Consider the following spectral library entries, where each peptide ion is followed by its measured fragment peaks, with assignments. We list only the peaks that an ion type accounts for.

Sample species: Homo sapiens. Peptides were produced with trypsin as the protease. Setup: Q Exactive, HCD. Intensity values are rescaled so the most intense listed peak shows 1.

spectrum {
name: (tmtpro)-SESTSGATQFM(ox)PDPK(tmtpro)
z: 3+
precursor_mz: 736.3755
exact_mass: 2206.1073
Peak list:
m/z 101.071 I 0.11 immonium Q
m/z 120.081 I 0.17 immonium F
m/z 185.092 I 0.08 internal-PD-CO
m/z 212.102 I 0.11 internal-TQ-H2O
m/z 213.087 I 0.09 internal-PD
m/z 230.113 I 0.12 internal-TQ
m/z 274.689 I 0.11 y2²⁺
m/z 305.213 I 0.12 intact tag
m/z 392.246 I 0.06 b1
m/z 451.319 I 0.35 y1
m/z 521.288 I 0.10 b2
m/z 548.371 I 1.00 y2
m/z 608.320 I 0.09 b3
m/z 709.367 I 0.11 b4
m/z 760.450 I 0.19 y4
m/z 796.399 I 0.09 b5
m/z 853.420 I 0.17 b6
m/z 896.463 I 0.05 a7
m/z 924.457 I 0.16 b7
m/z 1007.495 I 0.05 b8-H2O
m/z 1025.506 I 0.06 b8
}
Reliability: secure, 99%

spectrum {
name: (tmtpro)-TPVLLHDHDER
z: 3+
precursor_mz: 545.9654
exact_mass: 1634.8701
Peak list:
m/z 110.072 I 0.83 immonium H
m/z 112.087 I 0.06 immonium R-NH3
m/z 158.093 I 0.05 y1-NH3
m/z 169.134 I 0.12 internal-PV-CO
m/z 175.119 I 0.37 y1
m/z 197.129 I 0.11 internal-PV
m/z 251.150 I 0.07 internal-LH
m/z 253.093 I 0.37 internal-HD
m/z 287.135 I 0.05 y2-NH3
m/z 304.162 I 1.00 y2
m/z 305.215 I 0.06 intact tag
m/z 310.212 I 0.07 internal-PVL
m/z 368.121 I 0.10 internal-DHD
m/z 378.267 I 0.06 a1
m/z 404.670 I 0.08 y6²⁺
m/z 406.262 I 0.92 b1
m/z 419.188 I 0.07 y3
m/z 505.180 I 0.09 internal-HDHD
m/z 556.248 I 0.49 y4
m/z 574.389 I 0.20 a3
m/z 602.384 I 0.75 b3
m/z 671.275 I 0.25 y5
m/z 687.472 I 0.06 a4
m/z 715.468 I 0.30 b4
m/z 808.334 I 0.29 y6
m/z 828.551 I 0.07 b5
m/z 921.417 I 0.16 y7
m/z 1034.502 I 0.07 y8
m/z 1230.627 I 0.10 y10
}
Reliability: secure, 99%

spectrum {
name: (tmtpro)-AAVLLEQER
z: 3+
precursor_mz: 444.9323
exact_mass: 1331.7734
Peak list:
m/z 101.071 I 0.05 immonium Q
m/z 102.055 I 0.05 immonium E
m/z 158.093 I 0.09 y1-NH3
m/z 175.119 I 0.29 y1
m/z 215.139 I 0.06 internal-LE-CO
m/z 240.098 I 0.09 internal-EQ-H2O
m/z 243.134 I 0.04 internal-LE
m/z 258.109 I 0.04 internal-EQ
m/z 287.135 I 0.07 y2-NH3
m/z 304.162 I 0.05 y2
m/z 305.215 I 0.07 intact tag
m/z 348.257 I 0.08 a1
m/z 376.252 I 0.49 b1
m/z 415.194 I 0.07 y3-NH3
m/z 419.294 I 0.09 a2
m/z 432.221 I 0.22 y3
m/z 447.289 I 1.00 b2
m/z 518.362 I 0.14 a3
m/z 543.253 I 0.09 y4-H2O
m/z 546.358 I 0.71 b3
m/z 561.263 I 0.43 y4
m/z 659.442 I 0.16 b4
m/z 674.347 I 0.43 y5
m/z 787.432 I 0.12 y6
}
Reliability: secure, 99%

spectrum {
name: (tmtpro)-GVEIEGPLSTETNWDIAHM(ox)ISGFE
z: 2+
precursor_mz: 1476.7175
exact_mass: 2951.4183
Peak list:
m/z 110.072 I 0.71 immonium H
m/z 159.092 I 0.07 immonium W
m/z 181.109 I 0.07 internal-AH-CO
m/z 209.104 I 0.14 internal-AH
m/z 285.102 I 0.13 internal-HM(ox)
m/z 305.215 I 0.08 intact tag
m/z 322.188 I 0.08 internal-IAH
m/z 356.139 I 0.12 internal-AHM(ox)
m/z 362.236 I 0.36 b1
m/z 433.310 I 0.22 a2
m/z 461.305 I 0.40 b2
m/z 469.224 I 0.07 internal-IAHM(ox)
m/z 517.205 I 0.06 internal-TNWD
m/z 562.353 I 0.13 a3
m/z 590.348 I 1.00 b3
m/z 675.437 I 0.16 a4
m/z 703.432 I 0.57 b4
m/z 772.364 I 0.31 y7-CH4SO
m/z 804.479 I 0.10 a5
m/z 832.474 I 0.82 b5
m/z 836.361 I 0.10 y7
m/z 843.401 I 0.13 y8-CH4SO
m/z 889.496 I 0.44 b6
m/z 956.485 I 0.06 y9-CH4SO
m/z 1071.638 I 0.10 a8
m/z 1099.634 I 0.30 b8
m/z 1127.578 I 0.06 b18²⁺
m/z 1186.669 I 0.11 b9
m/z 1416.756 I 0.10 b11
m/z 1631.850 I 0.08 b13
m/z 1932.958 I 0.08 b15
}
Reliability: secure, 99%